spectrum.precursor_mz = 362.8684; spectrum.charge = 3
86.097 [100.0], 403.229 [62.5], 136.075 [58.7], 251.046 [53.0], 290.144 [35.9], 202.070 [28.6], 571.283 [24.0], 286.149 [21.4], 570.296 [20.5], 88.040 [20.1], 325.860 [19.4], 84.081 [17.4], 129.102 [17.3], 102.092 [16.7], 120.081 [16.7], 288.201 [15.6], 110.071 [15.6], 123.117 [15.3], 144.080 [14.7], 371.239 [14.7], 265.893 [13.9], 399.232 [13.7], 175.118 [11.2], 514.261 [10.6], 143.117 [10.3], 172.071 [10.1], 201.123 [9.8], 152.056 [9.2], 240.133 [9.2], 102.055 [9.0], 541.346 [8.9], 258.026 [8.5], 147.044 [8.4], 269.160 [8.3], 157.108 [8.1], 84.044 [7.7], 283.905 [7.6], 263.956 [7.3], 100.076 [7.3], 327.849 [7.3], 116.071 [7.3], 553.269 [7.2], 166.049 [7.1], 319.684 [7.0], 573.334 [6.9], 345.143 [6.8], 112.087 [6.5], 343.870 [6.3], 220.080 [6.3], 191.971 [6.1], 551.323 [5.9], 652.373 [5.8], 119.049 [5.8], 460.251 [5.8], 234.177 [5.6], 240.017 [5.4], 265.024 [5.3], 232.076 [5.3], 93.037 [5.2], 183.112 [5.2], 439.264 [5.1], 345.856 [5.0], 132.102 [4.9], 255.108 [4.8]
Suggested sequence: RELDGIDRI [confident, 99%]
Modified residues: none; Molecular formula: C45H79N15O16; Monoisotopic mass: 1085.5829 Da; Precursor error: +0.4 ppm; Intensity explained: 35%; Precursor neutral mass: 1085.583 Da
Assigned peaks:
86.097 [100.0] = immonium L/I, 403.229 [62.5] = y(3), 136.075 [58.7] = ?, 251.046 [53.0] = ?, 290.144 [35.9] = ?, 202.070 [28.6] = ?, 571.283 [24.0] = b(5), 286.149 [21.4] = b(2), 570.296 [20.5] = ?, 88.040 [20.1] = immonium D, 325.860 [19.4] = ?, 84.081 [17.4] = ?, 129.102 [17.3] = ?, 102.092 [16.7] = ?, 120.081 [16.7] = ?, 288.201 [15.6] = y(2), 110.071 [15.6] = ?, 123.117 [15.3] = ?, 144.080 [14.7] = ?, 371.239 [14.7] = a(3), 265.893 [13.9] = ?, 399.232 [13.7] = b(3), 175.118 [11.2] = ?, 514.261 [10.6] = b(4), 143.117 [10.3] = ?, 172.071 [10.1] = ?, 201.123 [9.8] = ?, 152.056 [9.2] = ?, 240.133 [9.2] = ?, 102.055 [9.0] = immonium E, 541.346 [8.9] = ?, 258.026 [8.5] = ?, 147.044 [8.4] = ?, 269.160 [8.3] = ?, 157.108 [8.1] = ?, 84.044 [7.7] = immonium E-H2O, 283.905 [7.6] = ?, 263.956 [7.3] = ?, 100.076 [7.3] = ?, 327.849 [7.3] = ?, 116.071 [7.3] = ?, 553.269 [7.2] = b(5)-H2O, 166.049 [7.1] = ?, 319.684 [7.0] = ?, 573.334 [6.9] = y(5), 345.143 [6.8] = ?, 112.087 [6.5] = immonium R-NH3, 343.870 [6.3] = ?, 220.080 [6.3] = ?, 191.971 [6.1] = ?, 551.323 [5.9] = ?, 652.373 [5.8] = ?, 119.049 [5.8] = ?, 460.251 [5.8] = ?, 234.177 [5.6] = ?, 240.017 [5.4] = ?, 265.024 [5.3] = ?, 232.076 [5.3] = ?, 93.037 [5.2] = ?, 183.112 [5.2] = ?, 439.264 [5.1] = ?, 345.856 [5.0] = ?, 132.102 [4.9] = y(1), 255.108 [4.8] = ?

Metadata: Material from Homo sapiens was analysed. The sample: material: kidney tumour tissue; clinical group: renal cell carcinoma; extract: HLA class I immunopeptides (W6/32 immunoprecipitation); fraction: 2. Digestion enzyme: none used. The spectra were recorded on Q Exactive HF.